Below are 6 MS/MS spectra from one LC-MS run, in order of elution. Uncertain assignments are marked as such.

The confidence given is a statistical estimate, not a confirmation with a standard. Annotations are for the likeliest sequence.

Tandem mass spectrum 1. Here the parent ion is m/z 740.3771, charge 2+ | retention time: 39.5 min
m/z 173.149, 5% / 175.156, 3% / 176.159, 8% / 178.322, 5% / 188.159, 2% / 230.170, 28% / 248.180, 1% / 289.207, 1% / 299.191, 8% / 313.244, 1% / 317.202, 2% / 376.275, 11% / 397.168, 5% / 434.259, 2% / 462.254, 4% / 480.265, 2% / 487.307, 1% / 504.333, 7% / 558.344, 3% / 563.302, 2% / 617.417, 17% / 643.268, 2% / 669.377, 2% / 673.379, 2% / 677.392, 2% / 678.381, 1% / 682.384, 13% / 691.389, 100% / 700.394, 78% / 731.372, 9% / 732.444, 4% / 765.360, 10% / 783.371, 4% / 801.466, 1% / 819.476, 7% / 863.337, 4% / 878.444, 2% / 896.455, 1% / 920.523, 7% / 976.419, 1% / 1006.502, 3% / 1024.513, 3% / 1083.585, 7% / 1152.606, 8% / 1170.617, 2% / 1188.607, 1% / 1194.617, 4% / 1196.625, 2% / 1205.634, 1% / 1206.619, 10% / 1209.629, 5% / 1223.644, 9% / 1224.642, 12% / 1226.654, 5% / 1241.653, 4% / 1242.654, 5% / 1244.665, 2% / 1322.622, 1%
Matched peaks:
| m/z | ion |
|---|---|
| 376.275 | y1 |
| 504.333 | y2 |
| 617.417 | y3 |
| 732.444 | y4 |
| 819.476 | y5 |
| 920.523 | y6 |
| 1083.585 | y7 |
| 397.168 | b1 |
| 863.337 | b5 |
| 976.419 | b6 |
| 487.307 | y2-NH3 |
| 801.466 | y5-H2O |
| 462.254 | b2-H3PO4 |
| 563.302 | b3-H3PO4 |
| 643.268 | b3-H2O |
| 765.360 | b5-H3PO4 |
| 878.444 | b6-H3PO4 |
| 1006.502 | b7-H3PO4 |
| 691.389 | p-H3PO4^2 |
| 731.372 | p-H2O^2 |
| 230.170 | tag ion |
Proposed sequence: (+229.16)-S(+79.97)YTSDLQK(+229.16) - very strong

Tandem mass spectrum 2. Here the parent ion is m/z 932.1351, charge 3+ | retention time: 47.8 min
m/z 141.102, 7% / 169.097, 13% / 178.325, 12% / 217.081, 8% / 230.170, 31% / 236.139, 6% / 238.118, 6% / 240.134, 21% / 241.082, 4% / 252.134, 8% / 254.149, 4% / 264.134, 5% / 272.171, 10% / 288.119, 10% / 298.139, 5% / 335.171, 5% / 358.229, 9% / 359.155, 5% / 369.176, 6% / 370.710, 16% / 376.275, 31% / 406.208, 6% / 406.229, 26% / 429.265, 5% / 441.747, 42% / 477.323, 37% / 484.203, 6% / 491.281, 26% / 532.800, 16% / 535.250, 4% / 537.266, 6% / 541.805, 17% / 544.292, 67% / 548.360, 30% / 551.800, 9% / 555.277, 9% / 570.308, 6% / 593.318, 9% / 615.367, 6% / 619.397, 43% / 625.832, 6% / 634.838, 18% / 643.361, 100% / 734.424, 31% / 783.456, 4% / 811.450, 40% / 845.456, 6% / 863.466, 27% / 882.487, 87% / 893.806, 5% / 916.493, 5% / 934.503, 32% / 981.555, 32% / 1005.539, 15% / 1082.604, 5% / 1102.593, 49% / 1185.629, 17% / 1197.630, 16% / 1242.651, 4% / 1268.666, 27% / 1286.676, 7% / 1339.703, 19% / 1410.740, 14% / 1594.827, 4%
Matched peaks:
| m/z | ion |
|---|---|
| 376.275 | y1 |
| 477.323 | y2 |
| 548.360 | y3 |
| 619.397 | y4 |
| 734.424 | y5 |
| 863.466 | y6 |
| 934.503 | y7 |
| 1005.539 | y8 |
| 1102.593 | y9 |
| 551.800 | y9^2 |
| 358.229 | b1 |
| 429.265 | b2 |
| 544.292 | b3 |
| 643.361 | b4 |
| 811.450 | b6 |
| 882.487 | b7 |
| 981.555 | b8 |
| 1082.604 | b9 |
| 1197.630 | b10 |
| 1268.666 | b11 |
| 1339.703 | b12 |
| 1410.740 | b13 |
| 845.456 | y6-H2O |
| 916.493 | y7-H2O |
| 1185.629 | y10-H3PO4 |
| 593.318 | y10-H3PO4^2 |
| 1286.676 | y11-H3PO4 |
| 1594.827 | b15-H3PO4 |
| 615.367 | a4 |
| 783.456 | a6 |
| 141.102 | internal PA-CO |
| 169.097 | internal PA |
| 217.081 | internal TD |
| 240.134 | internal PAA |
| 288.119 | internal TDA |
| 359.155 | internal TDAA |
| 369.176 | internal PAAE |
| 484.203 | internal PAAED |
| 555.277 | internal PAAVTD |
| 230.170 | tag ion |
Proposed sequence: (+229.16)-QADVPAAVTDAAATT(+79.97)PAAEDAATK(+229.16) - very strong

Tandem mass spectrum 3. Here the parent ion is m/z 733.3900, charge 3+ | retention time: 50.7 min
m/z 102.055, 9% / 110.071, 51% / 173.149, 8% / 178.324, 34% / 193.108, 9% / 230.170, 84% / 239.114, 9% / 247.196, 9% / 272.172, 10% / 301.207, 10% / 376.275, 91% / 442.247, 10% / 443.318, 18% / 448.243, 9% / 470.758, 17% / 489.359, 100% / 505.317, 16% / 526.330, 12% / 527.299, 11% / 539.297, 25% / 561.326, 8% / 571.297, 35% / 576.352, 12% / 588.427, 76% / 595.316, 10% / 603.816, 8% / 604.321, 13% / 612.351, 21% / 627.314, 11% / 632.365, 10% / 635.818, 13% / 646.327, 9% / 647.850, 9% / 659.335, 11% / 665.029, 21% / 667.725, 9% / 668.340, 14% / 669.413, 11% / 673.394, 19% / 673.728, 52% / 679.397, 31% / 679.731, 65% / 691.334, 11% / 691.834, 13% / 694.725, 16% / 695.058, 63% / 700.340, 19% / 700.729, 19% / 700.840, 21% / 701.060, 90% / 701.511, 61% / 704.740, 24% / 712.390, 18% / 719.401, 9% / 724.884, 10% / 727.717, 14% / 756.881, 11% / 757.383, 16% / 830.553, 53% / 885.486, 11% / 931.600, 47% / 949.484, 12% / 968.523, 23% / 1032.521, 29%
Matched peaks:
| m/z | ion |
|---|---|
| 376.275 | y1 |
| 489.359 | y2 |
| 588.427 | y3 |
| 701.511 | y4 |
| 830.553 | y5 |
| 931.600 | y6 |
| 301.207 | b1 |
| 448.243 | b2 |
| 561.326 | b3 |
| 632.365 | b4 |
| 949.484 | b7 |
| 576.352 | y8-H3PO4^2 |
| 669.413 | b5-CH4SO |
| 885.486 | b7-CH4SO |
| 1032.521 | b8-H3PO4 |
| 635.818 | b10-H3PO4^2 |
| 700.340 | b11-H3PO4^2 |
| 756.881 | b12-H3PO4^2 |
| 700.729 | p-H3PO4^3 |
| 727.717 | p-NH3^3 |
| 239.114 | internal HT |
| 102.055 | Imm-E |
| 110.071 | Imm-H |
| 230.170 | tag ion |
| 700.840 | b11-H3PO4^2 M+1 |
| 757.383 | b12-H3PO4^2 M+1 |
Proposed sequence: (+229.16)-AM(+15.99)IATSET(+79.97)HTELVIK(+229.16) - moderate; alternatively (+229.16)-AM(+15.99)IAT(+79.97)SETHTELVIK(+229.16) - very weak; alternatively (+229.16)-AM(+15.99)IATS(+79.97)ETHTELVIK(+229.16) - very weak
The peaks do not settle the modification site.

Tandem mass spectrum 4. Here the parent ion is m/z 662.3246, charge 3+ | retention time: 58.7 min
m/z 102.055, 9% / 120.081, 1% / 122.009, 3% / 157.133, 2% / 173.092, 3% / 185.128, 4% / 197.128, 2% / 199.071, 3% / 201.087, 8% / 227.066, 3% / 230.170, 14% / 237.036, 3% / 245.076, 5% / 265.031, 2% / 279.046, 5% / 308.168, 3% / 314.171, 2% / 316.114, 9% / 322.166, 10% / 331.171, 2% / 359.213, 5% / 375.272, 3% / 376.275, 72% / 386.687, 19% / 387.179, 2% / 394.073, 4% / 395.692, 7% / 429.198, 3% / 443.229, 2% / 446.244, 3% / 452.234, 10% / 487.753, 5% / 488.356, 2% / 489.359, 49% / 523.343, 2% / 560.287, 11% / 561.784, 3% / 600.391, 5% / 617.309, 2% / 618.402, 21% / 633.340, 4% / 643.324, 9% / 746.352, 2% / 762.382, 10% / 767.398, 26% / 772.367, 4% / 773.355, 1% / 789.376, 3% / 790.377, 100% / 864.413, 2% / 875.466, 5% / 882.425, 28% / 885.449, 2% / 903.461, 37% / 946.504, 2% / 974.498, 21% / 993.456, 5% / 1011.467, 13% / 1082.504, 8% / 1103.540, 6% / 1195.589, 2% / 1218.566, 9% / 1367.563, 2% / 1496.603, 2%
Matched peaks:
| m/z | ion |
|---|---|
| 376.275 | y1 |
| 489.359 | y2 |
| 618.402 | y3 |
| 767.398 | y4 |
| 882.425 | y5 |
| 1011.467 | y6 |
| 1082.504 | y7 |
| 1195.589 | y8 |
| 359.213 | b1 |
| 446.244 | b2 |
| 560.287 | b3 |
| 790.377 | b5 |
| 903.461 | b6 |
| 974.498 | b7 |
| 1103.540 | b8 |
| 1218.566 | b9 |
| 1367.563 | b10 |
| 1496.603 | b11 |
| 600.391 | y3-H2O |
| 864.413 | y5-H2O |
| 993.456 | y6-H2O |
| 643.324 | b4-H2O |
| 772.367 | b5-H2O |
| 773.355 | b5-NH3 |
| 885.449 | b6-H2O |
| 762.382 | a5 |
| 875.466 | a6 |
| 946.504 | a7 |
| 157.133 | internal LA-CO |
| 173.092 | internal AE-CO |
| 185.128 | internal LA |
| 201.087 | internal AE |
| 227.066 | internal ED-H2O |
| 237.036 | internal DC(+45.99)-CO |
| 245.076 | internal ED |
| 265.031 | internal DC(+45.99) |
| 279.046 | internal C(+45.99)E |
| 314.171 | internal ELA |
| 316.114 | internal AED |
| 394.073 | internal EDC(+45.99) |
| 429.198 | internal LAED |
| 102.055 | Imm-E |
| 230.170 | tag ion |
Proposed sequence: (+229.16)-ESNTELAEDC(+45.99)EIK(+229.16) - very strong

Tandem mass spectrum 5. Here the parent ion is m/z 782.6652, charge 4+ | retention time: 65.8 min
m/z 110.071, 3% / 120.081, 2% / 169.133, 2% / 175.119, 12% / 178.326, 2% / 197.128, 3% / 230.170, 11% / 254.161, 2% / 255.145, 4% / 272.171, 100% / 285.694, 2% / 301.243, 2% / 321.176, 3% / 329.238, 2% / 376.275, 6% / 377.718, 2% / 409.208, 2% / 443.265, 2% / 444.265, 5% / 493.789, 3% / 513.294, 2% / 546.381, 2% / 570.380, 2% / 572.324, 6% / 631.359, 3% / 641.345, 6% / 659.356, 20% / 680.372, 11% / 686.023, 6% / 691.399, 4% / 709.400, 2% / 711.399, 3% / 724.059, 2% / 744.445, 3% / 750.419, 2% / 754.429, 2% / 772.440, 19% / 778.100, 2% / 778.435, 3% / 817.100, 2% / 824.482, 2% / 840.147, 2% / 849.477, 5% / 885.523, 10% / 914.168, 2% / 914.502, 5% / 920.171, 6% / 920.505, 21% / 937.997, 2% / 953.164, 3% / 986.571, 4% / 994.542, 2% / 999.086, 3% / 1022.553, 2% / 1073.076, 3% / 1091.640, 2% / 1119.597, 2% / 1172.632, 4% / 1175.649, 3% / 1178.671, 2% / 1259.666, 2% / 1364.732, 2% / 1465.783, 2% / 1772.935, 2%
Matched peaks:
| m/z | ion |
|---|---|
| 175.119 | y1 |
| 272.171 | y2 |
| 680.372 | y6 |
| 329.238 | b1 |
| 444.265 | b2 |
| 572.324 | b3 |
| 659.356 | b4 |
| 772.440 | b5 |
| 885.523 | b6 |
| 986.571 | b7 |
| 1172.632 | b9 |
| 1259.666 | b10 |
| 254.161 | y2-H2O |
| 255.145 | y2-NH3 |
| 1022.553 | y17-H3PO4^2 |
| 1073.076 | y18-H3PO4^2 |
| 641.345 | b4-H2O |
| 754.429 | b5-H2O |
| 999.086 | b15-H3PO4^2 |
| 1175.649 | b18-H3PO4^2 |
| 301.243 | a1 |
| 631.359 | a4 |
| 744.445 | a5 |
| 169.133 | internal PV-CO |
| 197.128 | internal PV |
| 409.208 | internal DPVP |
| 711.399 | internal K(+229.16)HTD |
| 110.071 | Imm-H |
| 230.170 | tag ion |
Proposed sequence: (+229.16)-VDQSILTGESVS(+79.97)VIK(+229.16)HTDPVPDPR - moderate; alternatively (+229.16)-VDQSILTGESVSVIK(+229.16)HT(+79.97)DPVPDPR - very weak; alternatively (+229.16)-VDQSILTGES(+79.97)VSVIK(+229.16)HTDPVPDPR - very weak
The peaks do not settle the modification site.

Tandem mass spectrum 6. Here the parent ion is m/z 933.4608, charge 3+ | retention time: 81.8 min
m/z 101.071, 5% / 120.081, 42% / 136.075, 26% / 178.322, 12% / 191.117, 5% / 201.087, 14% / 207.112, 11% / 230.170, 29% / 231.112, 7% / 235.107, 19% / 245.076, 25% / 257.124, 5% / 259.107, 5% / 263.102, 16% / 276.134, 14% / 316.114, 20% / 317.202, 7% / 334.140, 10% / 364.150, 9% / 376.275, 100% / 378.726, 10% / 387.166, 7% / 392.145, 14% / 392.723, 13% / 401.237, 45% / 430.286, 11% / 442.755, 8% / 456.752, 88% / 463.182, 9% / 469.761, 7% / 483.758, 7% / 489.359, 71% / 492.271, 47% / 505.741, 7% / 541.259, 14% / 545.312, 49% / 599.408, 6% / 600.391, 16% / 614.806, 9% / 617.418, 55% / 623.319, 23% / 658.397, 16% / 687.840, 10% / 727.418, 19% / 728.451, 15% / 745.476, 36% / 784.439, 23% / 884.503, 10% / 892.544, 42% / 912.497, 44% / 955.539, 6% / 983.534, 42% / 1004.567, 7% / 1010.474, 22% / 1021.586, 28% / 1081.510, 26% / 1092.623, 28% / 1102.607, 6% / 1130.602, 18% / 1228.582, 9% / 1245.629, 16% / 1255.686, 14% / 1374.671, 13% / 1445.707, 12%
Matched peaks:
| m/z | ion |
|---|---|
| 376.275 | y1 |
| 489.359 | y2 |
| 617.418 | y3 |
| 745.476 | y4 |
| 892.544 | y5 |
| 1021.586 | y6 |
| 1092.623 | y7 |
| 1255.686 | y8 |
| 317.202 | b1 |
| 430.286 | b2 |
| 545.312 | b3 |
| 658.397 | b4 |
| 1010.474 | b7 |
| 1081.510 | b8 |
| 1228.582 | b9 |
| 599.408 | y3-H2O |
| 600.391 | y3-NH3 |
| 728.451 | y4-NH3 |
| 1004.567 | y6-NH3 |
| 727.418 | b5-H3PO4 |
| 784.439 | b6-H3PO4 |
| 912.497 | b7-H3PO4 |
| 983.534 | b8-H3PO4 |
| 1130.602 | b9-H3PO4 |
| 1245.629 | b10-H3PO4 |
| 1374.671 | b11-H3PO4 |
| 1445.707 | b12-H3PO4 |
| 201.087 | internal EA |
| 207.112 | internal AY-CO |
| 235.107 | internal AY |
| 245.076 | internal DE |
| 257.124 | internal QQ |
| 263.102 | internal FD |
| 276.134 | internal FQ |
| 316.114 | internal DEA |
| 334.140 | internal AFD |
| 364.150 | internal EAY |
| 392.145 | internal FDE |
| 463.182 | internal AFDE |
| 101.071 | Imm-Q |
| 120.081 | Imm-F |
| 136.075 | Imm-Y |
| 230.170 | tag ion |
Proposed sequence: (+229.16)-SLDLS(+79.97)GQAFDEAYAEFQQLK(+229.16) - very strong

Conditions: Origin (species): Mus musculus. Sample conditions: strain: C57BL/6J; material: quadriceps muscle; extract: TiO2 phosphopeptide enrichment (acetyl-lysine flow-through); sex: female; mixed groups: young, aged, aged + Corylin, pooled reference. The digesting enzyme was trypsin. Run on Orbitrap Fusion Lumos.